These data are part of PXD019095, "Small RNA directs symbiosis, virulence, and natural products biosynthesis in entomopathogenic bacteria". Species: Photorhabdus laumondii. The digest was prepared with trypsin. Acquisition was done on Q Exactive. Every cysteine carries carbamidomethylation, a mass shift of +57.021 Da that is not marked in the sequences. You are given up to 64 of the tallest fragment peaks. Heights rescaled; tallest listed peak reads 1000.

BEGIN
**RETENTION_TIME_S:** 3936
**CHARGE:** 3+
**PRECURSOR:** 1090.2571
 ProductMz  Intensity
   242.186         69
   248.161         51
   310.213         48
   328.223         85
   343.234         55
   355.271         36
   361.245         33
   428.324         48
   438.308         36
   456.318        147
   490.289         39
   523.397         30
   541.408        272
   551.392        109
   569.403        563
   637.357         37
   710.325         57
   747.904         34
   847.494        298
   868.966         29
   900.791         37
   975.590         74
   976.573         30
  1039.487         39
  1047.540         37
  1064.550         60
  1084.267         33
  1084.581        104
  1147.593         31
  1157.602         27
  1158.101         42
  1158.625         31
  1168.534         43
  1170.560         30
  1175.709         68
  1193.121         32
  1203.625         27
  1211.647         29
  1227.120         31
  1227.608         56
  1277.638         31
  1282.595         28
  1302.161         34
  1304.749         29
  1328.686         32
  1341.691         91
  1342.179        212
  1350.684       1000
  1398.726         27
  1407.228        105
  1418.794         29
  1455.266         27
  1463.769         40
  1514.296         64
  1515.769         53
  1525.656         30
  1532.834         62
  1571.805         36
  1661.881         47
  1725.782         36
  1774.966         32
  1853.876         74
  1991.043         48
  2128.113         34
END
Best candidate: KLTLIPSMASVHSELENNESLKPLFEITK
Conf.: near certain
Molecular formula: C146H242N36O46S
Calculated mass: 3267.7425 Da
Precursor mass error: +2.1 ppm
Matched intensity: 84%
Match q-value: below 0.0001
Neutral mass: 3267.749 Da
Order not shown by the fragments: K1-L2, S7-M8, S10-V11, S13-E14, S20-L21, P23-L24, T28-K29
Fragment annotation:
  242.186 b2+
  248.161 y2+
  310.213 LTL-H2O internal
  328.223 LTL internal
  343.234 b3+
  361.245 y3+
  428.324 a4+
  438.308 b4-H2O+
  456.318 b4+
  490.289 y4+
  541.408 a5+
  551.392 b5-H2O+
  569.403 b5+
  637.357 y5+
  747.904 b14++
  847.494 y7+
  868.966 b16++
  975.590 y8+
  1047.540 b19++
  1064.550 y18++
  1084.581 parent-NH3+++
  1147.593 b21++
  1157.602 y20++
  1158.101 y20++ 13C
  1175.709 y10+
  1193.121 y21++
  1211.647 b22++
  1302.161 y23++
  1304.749 y11+
  1341.691 y24-H2O++
  1342.179 y24-NH3++
  1350.684 y24++
  1398.726 y25-NH3++
  1407.228 y25++
  1418.794 y12+
  1455.266 y26-NH3++
  1463.769 y26++
  1514.296 y27++
  1532.834 y13+
  1661.881 y14+
  1774.966 y15+
  1991.043 y17+
  2128.113 y18+